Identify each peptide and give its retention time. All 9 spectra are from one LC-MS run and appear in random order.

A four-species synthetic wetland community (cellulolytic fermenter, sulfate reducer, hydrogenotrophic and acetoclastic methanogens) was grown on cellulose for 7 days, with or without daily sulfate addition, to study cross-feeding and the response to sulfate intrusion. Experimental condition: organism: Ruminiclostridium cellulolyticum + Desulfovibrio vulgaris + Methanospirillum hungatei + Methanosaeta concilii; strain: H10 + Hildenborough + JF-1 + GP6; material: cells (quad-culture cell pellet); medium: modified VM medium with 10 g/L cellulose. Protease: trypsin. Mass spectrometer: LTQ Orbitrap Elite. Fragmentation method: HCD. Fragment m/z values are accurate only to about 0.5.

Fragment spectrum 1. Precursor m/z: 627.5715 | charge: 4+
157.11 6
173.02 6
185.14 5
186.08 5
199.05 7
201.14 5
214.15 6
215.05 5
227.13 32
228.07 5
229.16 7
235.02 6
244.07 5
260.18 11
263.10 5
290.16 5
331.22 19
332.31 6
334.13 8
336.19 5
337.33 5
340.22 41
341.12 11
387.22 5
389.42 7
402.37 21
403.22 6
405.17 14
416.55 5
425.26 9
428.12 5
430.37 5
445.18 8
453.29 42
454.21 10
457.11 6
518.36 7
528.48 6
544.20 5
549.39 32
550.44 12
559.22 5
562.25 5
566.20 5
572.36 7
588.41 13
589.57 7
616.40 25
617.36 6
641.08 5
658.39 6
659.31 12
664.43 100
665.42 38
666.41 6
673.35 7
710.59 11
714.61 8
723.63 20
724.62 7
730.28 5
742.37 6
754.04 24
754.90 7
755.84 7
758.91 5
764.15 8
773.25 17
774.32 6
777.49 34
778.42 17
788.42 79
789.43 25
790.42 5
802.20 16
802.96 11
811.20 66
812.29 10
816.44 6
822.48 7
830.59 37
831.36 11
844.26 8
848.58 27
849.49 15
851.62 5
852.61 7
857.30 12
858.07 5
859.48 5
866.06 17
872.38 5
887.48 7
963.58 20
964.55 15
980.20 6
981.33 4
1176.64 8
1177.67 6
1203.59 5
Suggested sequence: PEILYGDVNSDKNVDALDFAALK - almost certain
Annotated peaks: b2 (227.13); y2 (260.18); y3 (331.22); b3 (340.22); y4 (402.37); y4 M+1 (403.22); b4 (453.29); b4 M+1 (454.21); y5 (549.39); y5 M+1 (550.44); a5 (588.41); b5 (616.40); b5 M+1 (617.36); y6 (664.43); y6 M+1 (665.42); b6 (673.35); y13++ (710.59); b13++ or y20+++ (723.63); y14++ (754.04); b14-H2O++ (764.15); b14++ (773.25); y7 (777.49); y7 M+1 (778.42); b7 (788.42); b7 M+1 (789.43); y15-H2O++ (802.20); y15++ (811.20); b15++ (830.59); y8 (848.58); y8 M+1 (849.49); b16++ (866.06); b8 (887.48); y9 (963.58); y9 M+1 (964.55); b18++ (980.20); y11 (1176.64); y11 M+1 (1177.67); b11 (1203.59)
Recorded at 50.0 min

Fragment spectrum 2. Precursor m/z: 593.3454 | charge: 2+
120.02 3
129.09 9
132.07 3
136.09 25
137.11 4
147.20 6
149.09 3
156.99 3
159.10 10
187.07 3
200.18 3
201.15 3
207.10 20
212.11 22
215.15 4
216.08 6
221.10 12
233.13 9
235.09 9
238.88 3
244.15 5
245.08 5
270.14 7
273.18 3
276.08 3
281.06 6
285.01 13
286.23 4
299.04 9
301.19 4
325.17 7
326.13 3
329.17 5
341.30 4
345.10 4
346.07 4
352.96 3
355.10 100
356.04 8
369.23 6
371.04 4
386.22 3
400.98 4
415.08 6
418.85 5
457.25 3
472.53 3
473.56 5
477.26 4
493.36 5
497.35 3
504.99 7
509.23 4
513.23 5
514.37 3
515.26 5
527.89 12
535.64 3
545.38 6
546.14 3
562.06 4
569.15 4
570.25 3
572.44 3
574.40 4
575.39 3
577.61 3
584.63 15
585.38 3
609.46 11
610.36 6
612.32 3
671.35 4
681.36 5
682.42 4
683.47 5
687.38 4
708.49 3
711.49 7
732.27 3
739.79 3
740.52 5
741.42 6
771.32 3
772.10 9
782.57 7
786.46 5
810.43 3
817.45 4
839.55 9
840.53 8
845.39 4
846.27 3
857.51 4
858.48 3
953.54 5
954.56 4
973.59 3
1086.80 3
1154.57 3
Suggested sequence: VGLVKDVAGNTL - almost certain
Annotated peaks: a2 (129.09); y1 (132.07); b2 (156.99); y2-H2O (215.15); y2 (233.13); b3 (270.14); y3-H2O (329.17); a4 (341.30); b4 (369.23); y4-H2O (386.22); y5-H2O (457.25); b5 (497.35); b11++ (527.89); y6 (574.40); p-H2O++ (584.63); b6 (612.32); y7-H2O (671.35); b7 (711.49); b8 (782.57); y8 (817.45); b9 (839.55); b10 (953.54); b10 M+1 (954.56); y11 (1086.80)
Recorded at 32.6 min

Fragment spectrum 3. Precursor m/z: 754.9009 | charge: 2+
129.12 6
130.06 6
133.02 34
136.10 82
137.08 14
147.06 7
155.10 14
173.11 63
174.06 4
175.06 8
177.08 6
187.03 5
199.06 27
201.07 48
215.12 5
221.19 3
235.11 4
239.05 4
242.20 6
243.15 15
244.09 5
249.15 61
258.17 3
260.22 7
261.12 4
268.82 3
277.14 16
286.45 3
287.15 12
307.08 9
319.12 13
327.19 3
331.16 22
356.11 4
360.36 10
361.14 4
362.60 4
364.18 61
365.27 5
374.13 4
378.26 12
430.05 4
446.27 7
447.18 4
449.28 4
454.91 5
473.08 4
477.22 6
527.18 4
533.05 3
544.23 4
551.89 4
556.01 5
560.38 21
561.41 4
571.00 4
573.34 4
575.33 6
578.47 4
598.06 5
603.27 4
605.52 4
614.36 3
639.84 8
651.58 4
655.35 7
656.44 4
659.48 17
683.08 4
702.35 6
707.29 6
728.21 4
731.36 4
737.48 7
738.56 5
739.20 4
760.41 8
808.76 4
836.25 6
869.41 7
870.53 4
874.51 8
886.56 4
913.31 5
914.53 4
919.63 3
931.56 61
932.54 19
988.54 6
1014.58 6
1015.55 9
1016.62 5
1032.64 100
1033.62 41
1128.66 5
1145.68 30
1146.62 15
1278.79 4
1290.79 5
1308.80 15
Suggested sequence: SIYITGNTVNDALK - almost certain
Annotated peaks: immonium Y (136.10); a2 (173.11); b2 (201.07); y2-H2O (242.20); y2-NH3 (243.15); y2 (260.22); y3 (331.16); b3 (364.18); b3 M+1 (365.27); y4 (446.27); a4 (449.28); y5 or b5-H2O (560.38); y11++ (573.34); b5 (578.47); y6 (659.48); b7-H2O (731.36); y7 (760.41); y8 (874.51); y9 (931.56); y10-H2O (1014.58); y10-NH3 (1015.55); y10-NH3 M+1 (1016.62); y10 (1032.64); y10 M+1 (1033.62); y11-NH3 (1128.66); y11 (1145.68); y11 M+1 (1146.62); y12-H2O (1290.79); y12 (1308.80)
Recorded at 34.5 min

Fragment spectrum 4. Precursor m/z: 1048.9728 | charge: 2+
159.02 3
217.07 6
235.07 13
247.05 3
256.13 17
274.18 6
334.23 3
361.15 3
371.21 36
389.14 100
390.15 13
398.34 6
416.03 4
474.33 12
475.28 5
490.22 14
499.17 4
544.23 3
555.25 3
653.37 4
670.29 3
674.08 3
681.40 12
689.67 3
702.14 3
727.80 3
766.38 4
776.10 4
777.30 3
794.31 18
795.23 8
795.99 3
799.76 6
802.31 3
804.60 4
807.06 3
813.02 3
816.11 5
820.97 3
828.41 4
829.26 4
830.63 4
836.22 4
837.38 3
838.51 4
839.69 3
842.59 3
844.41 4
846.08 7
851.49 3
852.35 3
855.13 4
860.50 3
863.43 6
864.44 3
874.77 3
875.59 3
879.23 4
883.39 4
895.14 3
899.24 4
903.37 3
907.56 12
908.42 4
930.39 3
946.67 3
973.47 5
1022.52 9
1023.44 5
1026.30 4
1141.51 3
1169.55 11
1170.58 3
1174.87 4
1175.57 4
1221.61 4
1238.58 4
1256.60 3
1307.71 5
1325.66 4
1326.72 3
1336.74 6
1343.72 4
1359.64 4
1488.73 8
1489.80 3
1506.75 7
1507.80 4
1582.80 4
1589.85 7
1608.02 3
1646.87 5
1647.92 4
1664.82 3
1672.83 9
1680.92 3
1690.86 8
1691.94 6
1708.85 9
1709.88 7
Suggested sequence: ASGDNVHIIDFSSYTTPGTD - almost certain
Annotated peaks: b2 (159.02); y2-H2O (217.07); y2 (235.07); y3-H2O (274.18); y4-H2O (371.21); y4 (389.14); y4 M+1 (390.15); y5 (490.22); b6 (544.23); a7 (653.37); b7 (681.40); a8 (766.38); b8 (794.31); b8 M+1 (795.23); b9 (907.56); b9 M+1 (908.42); b10 (1022.52); b10 M+1 (1023.44); b11 (1169.55); b11 M+1 (1170.58); b12-H2O (1238.58); b12 (1256.60); b13-H2O (1325.66); b13 (1343.72); b14-H2O (1488.73); b14 (1506.75); b14 M+1 (1507.80); b16-H2O (1690.86); b16-H2O M+1 (1691.94); b16 (1708.85); b16 M+1 (1709.88)
Recorded at 44.8 min

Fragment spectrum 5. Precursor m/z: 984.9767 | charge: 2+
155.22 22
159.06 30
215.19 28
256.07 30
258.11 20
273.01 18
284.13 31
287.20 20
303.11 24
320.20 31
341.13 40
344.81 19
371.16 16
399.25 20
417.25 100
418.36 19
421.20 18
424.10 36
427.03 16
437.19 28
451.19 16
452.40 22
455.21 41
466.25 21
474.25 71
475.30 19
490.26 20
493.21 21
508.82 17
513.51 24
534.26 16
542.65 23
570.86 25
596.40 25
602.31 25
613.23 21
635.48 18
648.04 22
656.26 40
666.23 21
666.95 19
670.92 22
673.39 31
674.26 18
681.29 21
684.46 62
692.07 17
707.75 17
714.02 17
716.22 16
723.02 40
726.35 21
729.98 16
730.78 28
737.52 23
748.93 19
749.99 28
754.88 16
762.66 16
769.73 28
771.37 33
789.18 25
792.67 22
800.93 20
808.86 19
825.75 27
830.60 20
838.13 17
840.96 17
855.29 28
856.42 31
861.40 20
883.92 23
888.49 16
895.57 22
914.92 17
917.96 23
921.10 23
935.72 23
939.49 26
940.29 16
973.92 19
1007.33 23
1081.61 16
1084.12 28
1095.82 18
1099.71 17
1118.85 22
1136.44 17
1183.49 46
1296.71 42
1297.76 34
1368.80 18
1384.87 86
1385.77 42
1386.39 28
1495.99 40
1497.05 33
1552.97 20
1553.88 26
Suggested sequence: GGLHTFAPSSEVIAQGPWD - almost certain
Annotated peaks: immonium W (159.06); y2 (320.20); y3-H2O (399.25); y3 (417.25); y3 M+1 (418.36); b5 (466.25); y4 (474.25); y4 M+1 (475.30); y5 (602.31); b6 (613.23); y6 (673.39); y6 M+1 (674.26); b7 (684.46); b13 (1296.71); b13 M+1 (1297.76); b16 (1552.97)
Recorded at 49.4 min

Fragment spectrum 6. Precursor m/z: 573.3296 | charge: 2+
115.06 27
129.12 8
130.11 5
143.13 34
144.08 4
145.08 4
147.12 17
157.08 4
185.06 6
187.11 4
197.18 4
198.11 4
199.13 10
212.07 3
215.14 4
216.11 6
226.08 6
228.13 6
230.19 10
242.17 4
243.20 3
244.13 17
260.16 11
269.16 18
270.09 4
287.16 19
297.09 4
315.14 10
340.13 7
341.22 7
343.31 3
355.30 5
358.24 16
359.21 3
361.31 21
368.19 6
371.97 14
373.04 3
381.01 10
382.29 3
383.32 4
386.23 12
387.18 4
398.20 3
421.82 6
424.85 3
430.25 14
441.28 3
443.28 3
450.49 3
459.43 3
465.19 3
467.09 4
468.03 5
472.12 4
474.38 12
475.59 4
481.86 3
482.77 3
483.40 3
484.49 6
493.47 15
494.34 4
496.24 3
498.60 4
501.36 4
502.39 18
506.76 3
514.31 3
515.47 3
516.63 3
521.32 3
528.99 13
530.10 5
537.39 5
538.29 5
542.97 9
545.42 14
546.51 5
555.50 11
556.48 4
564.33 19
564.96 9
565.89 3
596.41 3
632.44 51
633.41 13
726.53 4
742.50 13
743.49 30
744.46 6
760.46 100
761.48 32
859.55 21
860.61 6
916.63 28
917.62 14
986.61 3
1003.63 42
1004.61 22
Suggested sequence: AASGVQSALTIK - almost certain
Annotated peaks: a2 (115.06); y1-H2O (129.12); b2 (143.13); y1 (147.12); b3-H2O (212.07); b3 (230.19); y2 (260.16); b4-H2O (269.16); b4 (287.16); y3-H2O (343.31); a5 (358.24); y3 (361.31); b5-H2O (368.19); y7-H2O++ (371.97); y7++ (381.01); b5 (386.23); b5 M+1 (387.18); y8++ (430.25); y4 (474.38); y10-H2O++ (493.47); b6-H2O (496.24); y10++ (502.39); b6 (514.31); y11-H2O++ (528.99); y5 (545.42); y5 M+1 (546.51); p-H2O++ (564.33); y6 (632.44); y6 M+1 (633.41); y7-H2O (742.50); y7-NH3 (743.49); y7-NH3 M+1 (744.46); y7 (760.46); y7 M+1 (761.48); y8 (859.55); y8 M+1 (860.61); y9 (916.63); y9 M+1 (917.62); y10-NH3 (986.61); y10 (1003.63); y10 M+1 (1004.61)
Recorded at 23.5 min

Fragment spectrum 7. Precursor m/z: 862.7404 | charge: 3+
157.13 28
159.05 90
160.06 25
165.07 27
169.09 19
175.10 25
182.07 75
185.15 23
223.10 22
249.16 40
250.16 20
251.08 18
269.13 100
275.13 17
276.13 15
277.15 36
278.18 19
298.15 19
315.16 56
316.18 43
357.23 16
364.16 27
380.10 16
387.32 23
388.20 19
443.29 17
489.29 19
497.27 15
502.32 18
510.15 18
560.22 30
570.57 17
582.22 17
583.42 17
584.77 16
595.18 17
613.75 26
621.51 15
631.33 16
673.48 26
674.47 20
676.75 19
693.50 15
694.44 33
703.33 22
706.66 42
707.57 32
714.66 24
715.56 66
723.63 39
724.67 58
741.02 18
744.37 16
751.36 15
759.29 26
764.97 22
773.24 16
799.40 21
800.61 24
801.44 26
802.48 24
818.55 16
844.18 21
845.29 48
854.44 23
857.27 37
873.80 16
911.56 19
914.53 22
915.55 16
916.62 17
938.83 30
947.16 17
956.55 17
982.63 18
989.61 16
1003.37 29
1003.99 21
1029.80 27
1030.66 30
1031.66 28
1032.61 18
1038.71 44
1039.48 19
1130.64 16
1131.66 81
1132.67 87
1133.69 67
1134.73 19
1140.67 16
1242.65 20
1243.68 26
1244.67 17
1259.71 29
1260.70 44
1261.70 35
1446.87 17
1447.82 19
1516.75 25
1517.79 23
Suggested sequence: AISATHIGPYETM(ox)QPVYEAIESY - almost certain
Annotated peaks: a2 (157.13); y1 (182.07); b2 (185.15); y2 (269.13); y3-H2O (380.10); y5 (582.22); b12++ (621.51); b7 (694.44); b8 (751.36); b17++ (938.83); b19++ (1038.71); b11 (1140.67); b14 (1516.75); b14 M+1 (1517.79)
Recorded at 49.8 min

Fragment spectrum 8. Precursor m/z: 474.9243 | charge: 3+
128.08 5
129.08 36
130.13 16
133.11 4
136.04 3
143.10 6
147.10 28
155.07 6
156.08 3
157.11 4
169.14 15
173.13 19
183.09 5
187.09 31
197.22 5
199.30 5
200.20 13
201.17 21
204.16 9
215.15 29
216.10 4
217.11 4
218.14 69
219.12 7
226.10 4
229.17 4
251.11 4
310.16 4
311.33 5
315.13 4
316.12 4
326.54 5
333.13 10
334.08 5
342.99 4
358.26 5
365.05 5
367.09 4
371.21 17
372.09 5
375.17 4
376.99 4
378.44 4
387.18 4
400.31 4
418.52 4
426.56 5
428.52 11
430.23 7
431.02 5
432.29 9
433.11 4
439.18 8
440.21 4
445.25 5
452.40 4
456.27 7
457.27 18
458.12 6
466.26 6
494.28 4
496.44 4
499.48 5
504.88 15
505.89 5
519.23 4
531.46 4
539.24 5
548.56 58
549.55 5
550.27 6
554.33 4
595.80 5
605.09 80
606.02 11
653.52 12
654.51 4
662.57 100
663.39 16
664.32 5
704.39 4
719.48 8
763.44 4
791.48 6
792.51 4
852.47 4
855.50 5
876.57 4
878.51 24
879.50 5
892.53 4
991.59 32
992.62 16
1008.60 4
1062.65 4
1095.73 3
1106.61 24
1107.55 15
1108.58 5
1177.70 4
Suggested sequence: VDLSSGRYIVDAK - almost certain
Annotated peaks: y1-H2O (129.08); immonium Y (136.04); y1 (147.10); a2 (187.09); y2-H2O (200.20); y2-NH3 (201.17); b2 (215.15); y2 (218.14); y3 (333.13); b7++ (358.26); y4 (432.29); y9++ (504.88); y10++ (548.56); y11++ (605.09); y12-H2O++ (653.52); y12++ (662.57); b8 (878.51); b8 M+1 (879.50); b9 (991.59); b9 M+1 (992.62); y9 (1008.60)
Recorded at 27.3 min

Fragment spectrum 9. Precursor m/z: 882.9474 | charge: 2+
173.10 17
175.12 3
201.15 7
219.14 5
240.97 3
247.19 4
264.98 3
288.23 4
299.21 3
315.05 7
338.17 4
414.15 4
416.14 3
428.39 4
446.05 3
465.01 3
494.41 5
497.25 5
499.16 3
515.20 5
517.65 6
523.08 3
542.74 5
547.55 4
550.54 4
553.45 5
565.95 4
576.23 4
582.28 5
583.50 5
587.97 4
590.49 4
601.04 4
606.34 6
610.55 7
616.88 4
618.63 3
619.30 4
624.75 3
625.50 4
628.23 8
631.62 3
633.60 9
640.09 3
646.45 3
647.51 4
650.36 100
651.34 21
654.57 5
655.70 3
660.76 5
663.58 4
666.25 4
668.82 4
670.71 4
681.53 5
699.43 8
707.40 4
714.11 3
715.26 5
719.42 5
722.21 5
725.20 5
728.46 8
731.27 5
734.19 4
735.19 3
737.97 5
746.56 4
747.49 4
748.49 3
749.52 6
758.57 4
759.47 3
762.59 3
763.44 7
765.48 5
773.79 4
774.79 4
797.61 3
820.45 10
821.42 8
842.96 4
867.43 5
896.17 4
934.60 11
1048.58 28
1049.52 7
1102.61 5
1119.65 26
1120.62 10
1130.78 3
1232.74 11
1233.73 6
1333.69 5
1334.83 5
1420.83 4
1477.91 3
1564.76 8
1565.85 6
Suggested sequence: TVSGSTLANNGIPSQYR - almost certain
Annotated peaks: a2 (173.10); y1 (175.12); b2 (201.15); b3 (288.23); y2 (338.17); b5-H2O (414.15); b6-H2O (515.20); y4 (553.45); y11++ (616.88); b7 (646.45); y5 (650.36); y5 M+1 (651.34); b8-H2O (699.43); y6 (763.44); y7 (820.45); y8 (934.60); y9 (1048.58); y9 M+1 (1049.52); y10-NH3 (1102.61); y10 (1119.65); y10 M+1 (1120.62); y11 (1232.74); y11 M+1 (1233.73); y12 (1333.69); y13 (1420.83); y15 (1564.76); y15 M+1 (1565.85)
Recorded at 27.6 min